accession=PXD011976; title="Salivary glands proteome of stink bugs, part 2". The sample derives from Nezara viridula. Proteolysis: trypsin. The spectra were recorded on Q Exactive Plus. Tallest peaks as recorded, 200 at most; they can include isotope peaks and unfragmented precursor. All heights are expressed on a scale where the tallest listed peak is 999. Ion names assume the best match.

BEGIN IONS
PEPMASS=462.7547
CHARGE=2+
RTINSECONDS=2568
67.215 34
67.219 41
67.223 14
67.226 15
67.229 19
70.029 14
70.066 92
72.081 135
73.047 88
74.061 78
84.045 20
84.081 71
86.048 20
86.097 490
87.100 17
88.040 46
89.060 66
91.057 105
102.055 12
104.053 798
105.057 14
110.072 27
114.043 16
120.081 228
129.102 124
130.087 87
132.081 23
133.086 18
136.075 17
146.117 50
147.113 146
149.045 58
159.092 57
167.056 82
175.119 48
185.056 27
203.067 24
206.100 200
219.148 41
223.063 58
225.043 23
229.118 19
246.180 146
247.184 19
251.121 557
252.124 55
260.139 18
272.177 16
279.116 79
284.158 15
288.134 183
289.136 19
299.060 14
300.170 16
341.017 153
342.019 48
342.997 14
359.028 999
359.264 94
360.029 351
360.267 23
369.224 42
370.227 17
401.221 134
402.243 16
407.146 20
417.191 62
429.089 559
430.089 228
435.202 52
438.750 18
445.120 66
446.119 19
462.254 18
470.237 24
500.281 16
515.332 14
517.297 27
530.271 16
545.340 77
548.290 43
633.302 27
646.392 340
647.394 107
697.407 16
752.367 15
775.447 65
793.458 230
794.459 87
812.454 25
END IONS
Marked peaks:
72.081,immonium V
74.061,immonium T
84.081,immonium K-NH3
86.097,immonium L/I
87.100,immonium L/I 13C
104.053,immonium M
105.057,immonium M 13C
120.081,immonium F
129.102,y1-H2O
130.087,y1-NH3
147.113,y1
159.092,immonium W
246.180,y2
247.184,y2 13C
251.121,a2
252.124,a2 13C
260.139,TW-CO internal
272.177,WI-CO internal
279.116,b2
288.134,TW internal
289.136,TW internal 13C
300.170,WI internal
359.264,y3
360.267,y3 13C
417.191,FTW-H2O internal
435.202,FTW internal
500.281,TWIV internal
545.340,y4
646.392,y5
647.394,y5 13C
775.447,y6-H2O
793.458,y6
794.459,y6 13C
Top hit: MFTWIVK [very strong, 99%]
Error: +1.0 ppm
Bond coverage: 6 of 6
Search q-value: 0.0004
From protein: Myosin motor domain-containing protein (NEZAVI_LOCUS13683, A0A9P0MV09)
Species: Nezara viridula
Order taken from the database: none